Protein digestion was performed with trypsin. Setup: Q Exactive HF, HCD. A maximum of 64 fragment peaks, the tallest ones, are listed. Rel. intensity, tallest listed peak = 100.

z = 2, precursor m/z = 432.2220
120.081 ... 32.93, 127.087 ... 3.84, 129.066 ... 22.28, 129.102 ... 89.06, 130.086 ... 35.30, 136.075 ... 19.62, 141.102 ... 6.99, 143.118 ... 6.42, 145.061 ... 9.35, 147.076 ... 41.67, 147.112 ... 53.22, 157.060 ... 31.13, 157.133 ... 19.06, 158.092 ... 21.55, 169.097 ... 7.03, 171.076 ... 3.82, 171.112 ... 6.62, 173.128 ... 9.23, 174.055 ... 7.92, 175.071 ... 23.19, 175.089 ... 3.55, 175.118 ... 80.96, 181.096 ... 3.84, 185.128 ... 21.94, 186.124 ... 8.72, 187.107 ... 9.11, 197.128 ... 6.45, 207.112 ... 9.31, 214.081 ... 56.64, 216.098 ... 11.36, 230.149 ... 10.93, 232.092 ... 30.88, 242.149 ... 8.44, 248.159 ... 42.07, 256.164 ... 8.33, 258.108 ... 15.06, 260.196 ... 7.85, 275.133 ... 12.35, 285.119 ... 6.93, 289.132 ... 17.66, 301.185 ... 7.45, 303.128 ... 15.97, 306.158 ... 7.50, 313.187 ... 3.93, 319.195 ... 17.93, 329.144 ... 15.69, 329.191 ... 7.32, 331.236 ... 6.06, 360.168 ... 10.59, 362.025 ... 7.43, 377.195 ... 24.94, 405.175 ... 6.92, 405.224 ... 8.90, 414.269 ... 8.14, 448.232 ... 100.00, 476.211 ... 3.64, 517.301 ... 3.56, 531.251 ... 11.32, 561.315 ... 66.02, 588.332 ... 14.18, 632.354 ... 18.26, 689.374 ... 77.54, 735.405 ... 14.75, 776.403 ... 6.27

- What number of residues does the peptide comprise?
  The peptide has 9 residues.

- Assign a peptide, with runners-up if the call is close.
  {"SSGAIAAMR": "confident"}

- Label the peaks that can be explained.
  448.23 [y4]; 175.12 [y1]; 689.37 [y7]; 561.32 [y5]; 214.08 [b3-H2O]; 147.08 [a2]; 157.06 [b2-H2O]; 232.09 [b3]; 377.20 [y3]; 175.07 [b2]; 129.07 [internal GA]; 185.13 [internal AI]; 158.09 [y1-NH3]; 157.13 [internal AI-CO]; 632.35 [y6]; 289.13 [y2-NH3]; 303.13 [b4]; 275.13 [a4]; 216.10 [internal SGA]; 360.17 [y3-NH3]; 145.06 [internal SG]; 242.15 [internal GAI]; 256.16 [internal AIA]; 306.16 [y2]; 285.12 [b4-H2O]; 776.40 [y8]; 313.19 [internal GAIA]

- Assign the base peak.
  Ion: y4. m/z: 448.232. Corresponds to the last 4 residues (AAMR), charge 1+.

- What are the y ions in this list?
  y1, y2, y3, y4, y5, y6, y7 and y8.

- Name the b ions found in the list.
  b2, b3 and b4.